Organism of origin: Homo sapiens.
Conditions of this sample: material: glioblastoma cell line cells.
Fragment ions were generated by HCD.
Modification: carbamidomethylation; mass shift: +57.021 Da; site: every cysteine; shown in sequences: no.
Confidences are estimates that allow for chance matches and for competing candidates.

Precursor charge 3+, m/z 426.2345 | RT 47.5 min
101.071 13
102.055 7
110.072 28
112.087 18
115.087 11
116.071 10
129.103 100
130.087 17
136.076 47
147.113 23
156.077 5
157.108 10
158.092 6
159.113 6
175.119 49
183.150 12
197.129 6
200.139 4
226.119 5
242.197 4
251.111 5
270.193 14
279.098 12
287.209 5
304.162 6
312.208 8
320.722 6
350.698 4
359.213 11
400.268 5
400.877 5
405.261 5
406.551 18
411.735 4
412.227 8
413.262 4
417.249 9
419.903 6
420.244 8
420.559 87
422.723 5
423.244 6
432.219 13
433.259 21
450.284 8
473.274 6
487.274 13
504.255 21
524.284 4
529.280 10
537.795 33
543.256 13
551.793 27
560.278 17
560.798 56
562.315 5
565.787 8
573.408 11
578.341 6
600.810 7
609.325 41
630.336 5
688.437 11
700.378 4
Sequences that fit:
- RLYQRQQER (confidence 0.99)
PTMs: none
Molecular formula: C53H89N21O16
Calculated monoisotopic mass: 1275.6796 Da
Intensity explained: 49%
Cleavages seen: 7 of 8
Taxon: Homo sapiens
Measured neutral mass: 1275.682 Da
Peak labels:
- prec-NH3^3, 420.559
- y8^2, 560.798
- y1, 175.119
- immonium Y, 136.076
- b8^2, 551.793
- y7^2, 504.255
- b3, 433.259
- immonium R-NH3, 112.087
- y4, 560.278
- b2, 270.193
- b7^2, 487.274
- immonium Q, 101.071
- y3, 432.219
- y4-NH3, 543.256
- b5^2, 359.213
- y1-H2O, 157.108
- immonium E, 102.055
- y2, 304.162
- y1-NH3, 158.092
- b6^2, 423.244
- a3, 405.261
- y6^2, 422.723
- a2, 242.197
- b5-NH3^2, 350.698